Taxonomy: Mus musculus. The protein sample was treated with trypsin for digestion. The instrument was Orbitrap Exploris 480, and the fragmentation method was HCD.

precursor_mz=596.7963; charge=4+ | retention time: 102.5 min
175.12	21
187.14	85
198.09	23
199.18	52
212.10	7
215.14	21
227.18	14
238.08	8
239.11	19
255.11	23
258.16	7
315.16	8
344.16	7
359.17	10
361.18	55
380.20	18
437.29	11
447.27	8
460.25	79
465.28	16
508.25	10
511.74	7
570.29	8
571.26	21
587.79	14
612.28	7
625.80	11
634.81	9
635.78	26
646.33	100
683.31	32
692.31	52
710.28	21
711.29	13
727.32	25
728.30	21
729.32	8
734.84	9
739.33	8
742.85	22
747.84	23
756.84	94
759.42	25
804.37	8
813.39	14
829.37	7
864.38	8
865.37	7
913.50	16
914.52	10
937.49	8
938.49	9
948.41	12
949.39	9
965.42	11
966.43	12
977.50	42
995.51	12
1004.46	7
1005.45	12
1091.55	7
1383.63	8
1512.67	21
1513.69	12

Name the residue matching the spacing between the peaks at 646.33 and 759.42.
The difference is 113.09, which corresponds to leucine or isoleucine (L/I), residue mass 113.08.

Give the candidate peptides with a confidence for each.
#1 EIHQFNRDVEDEILWVGER: 0.99

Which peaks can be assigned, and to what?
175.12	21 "y1"
187.14	85 "unassigned"
198.09	23 "unassigned"
199.18	52 "internal IL-28"
212.10	7 "unassigned"
215.14	21 "a2"
227.18	14 "internal IL"
238.08	8 "unassigned"
239.11	19 "unassigned"
255.11	23 "unassigned"
258.16	7 "unassigned"
315.16	8 "y5-17^2"
344.16	7 "y3-17"
359.17	10 "unassigned"
361.18	55 "y3"
380.20	18 "b3"
437.29	11 "unassigned"
447.27	8 "unassigned"
460.25	79 "y4"
465.28	16 "unassigned"
508.25	10 "b4"
511.74	7 "b8-18^2"
570.29	8 "b9^2"
571.26	21 "unassigned"
587.79	14 "unassigned"
612.28	7 "unassigned"
625.80	11 "b10-18^2"
634.81	9 "b10^2"
635.78	26 "unassigned"
646.33	100 "y5"
683.31	32 "b11-18^2"
692.31	52 "b11^2"
710.28	21 "unassigned"
711.29	13 "unassigned"
727.32	25 "unassigned"
728.30	21 "unassigned"
729.32	8 "unassigned"
734.84	9 "unassigned"
739.33	8 "unassigned"
742.85	22 "unassigned"
747.84	23 "b12-18^2"
756.84	94 "b12^2"
759.42	25 "y6"
804.37	8 "b13-18^2"
813.39	14 "b13^2"
829.37	7 "unassigned"
864.38	8 "unassigned"
865.37	7 "unassigned"
913.50	16 "unassigned"
914.52	10 "unassigned"
937.49	8 "unassigned"
938.49	9 "unassigned"
948.41	12 "unassigned"
949.39	9 "unassigned"
965.42	11 "unassigned"
966.43	12 "unassigned"
977.50	42 "unassigned"
995.51	12 "unassigned"
1004.46	7 "unassigned"
1005.45	12 "unassigned"
1091.55	7 "unassigned"
1383.63	8 "b11"
1512.67	21 "b12"
1513.69	12 "unassigned"

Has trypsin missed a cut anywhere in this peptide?
The sequence shows 1: after R7.

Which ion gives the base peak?
The signal at m/z 646.33 corresponds to y5, namely the last 5 residues (WVGER), charge 1+.